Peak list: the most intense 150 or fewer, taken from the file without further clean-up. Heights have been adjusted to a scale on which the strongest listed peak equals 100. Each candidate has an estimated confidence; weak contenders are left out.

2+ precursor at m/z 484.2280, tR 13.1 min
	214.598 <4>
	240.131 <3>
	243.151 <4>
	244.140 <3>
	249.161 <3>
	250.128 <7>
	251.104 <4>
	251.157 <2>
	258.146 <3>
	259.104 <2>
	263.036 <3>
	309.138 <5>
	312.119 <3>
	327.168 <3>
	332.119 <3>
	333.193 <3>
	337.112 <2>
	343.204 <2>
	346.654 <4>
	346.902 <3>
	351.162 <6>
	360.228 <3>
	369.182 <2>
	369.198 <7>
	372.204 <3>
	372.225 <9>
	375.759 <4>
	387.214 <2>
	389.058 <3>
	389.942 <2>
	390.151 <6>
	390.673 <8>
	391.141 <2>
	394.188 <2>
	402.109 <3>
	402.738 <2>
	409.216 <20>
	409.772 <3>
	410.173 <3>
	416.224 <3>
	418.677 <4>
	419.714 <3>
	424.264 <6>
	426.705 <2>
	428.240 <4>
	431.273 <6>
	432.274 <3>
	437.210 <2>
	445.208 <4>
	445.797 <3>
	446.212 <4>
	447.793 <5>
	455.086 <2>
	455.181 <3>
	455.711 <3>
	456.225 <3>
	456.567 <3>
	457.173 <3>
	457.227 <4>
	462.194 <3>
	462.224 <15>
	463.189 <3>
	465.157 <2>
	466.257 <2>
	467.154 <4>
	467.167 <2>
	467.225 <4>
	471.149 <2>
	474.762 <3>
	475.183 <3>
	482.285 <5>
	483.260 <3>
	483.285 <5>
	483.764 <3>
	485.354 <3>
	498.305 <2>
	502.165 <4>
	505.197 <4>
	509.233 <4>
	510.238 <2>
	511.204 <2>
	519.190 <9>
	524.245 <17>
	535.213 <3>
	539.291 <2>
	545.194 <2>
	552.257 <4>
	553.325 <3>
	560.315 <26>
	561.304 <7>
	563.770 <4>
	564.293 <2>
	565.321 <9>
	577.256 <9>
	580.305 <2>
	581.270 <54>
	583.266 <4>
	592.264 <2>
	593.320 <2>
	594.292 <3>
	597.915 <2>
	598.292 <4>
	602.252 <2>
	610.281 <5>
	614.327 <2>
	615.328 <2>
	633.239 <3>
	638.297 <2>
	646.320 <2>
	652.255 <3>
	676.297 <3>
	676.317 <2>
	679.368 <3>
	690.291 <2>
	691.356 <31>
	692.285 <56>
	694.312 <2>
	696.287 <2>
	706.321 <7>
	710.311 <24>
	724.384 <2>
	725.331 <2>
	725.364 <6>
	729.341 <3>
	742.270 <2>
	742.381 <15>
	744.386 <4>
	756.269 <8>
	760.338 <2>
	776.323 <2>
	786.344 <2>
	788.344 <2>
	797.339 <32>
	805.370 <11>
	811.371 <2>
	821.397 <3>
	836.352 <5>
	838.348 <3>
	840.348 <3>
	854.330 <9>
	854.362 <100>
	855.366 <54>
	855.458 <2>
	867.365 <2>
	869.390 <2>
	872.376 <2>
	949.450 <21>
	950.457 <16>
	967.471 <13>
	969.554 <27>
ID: LGSEGDYAR
Confidence: 99%
Elemental formula: C40H62N12O16
Theoretical neutral mass: 966.4407 Da
Bond coverage: 6 of 8
Source protein: Polyphosphate kinase (ppk1, A0A0H3C7E3)
Organism: Caulobacter vibrioides
Order not fixed by the main ion series: Y7-R9
Explained peaks: 854.36 = y8; 855.37 = y8 M+1; 581.27 = y5; 797.34 = y7; 710.31 = y6; 409.22 = y3; 524.25 = y4; 836.35 = y8-H2O; 346.65 = y6-H2O++; 418.68 = y8-H2O++; 240.13 = b3-H2O; 258.15 = b3; 369.18 = b4-H2O
Probably mixed in: ELHETNPM[+15.9949]LGHR (3+), giving 369.20 = y3; 482.29 = y4; 509.23 = b4; 610.28 = b5

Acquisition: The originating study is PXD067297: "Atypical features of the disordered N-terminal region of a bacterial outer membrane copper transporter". The analysed material came from Caulobacter vibrioides NA1000. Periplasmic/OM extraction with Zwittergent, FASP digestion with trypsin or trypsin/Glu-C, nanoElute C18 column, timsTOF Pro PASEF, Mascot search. Conditions of this sample: strain: NA1000; medium: PYE. Proteolysis: trypsin. Note that the instrument was timsTOF Pro.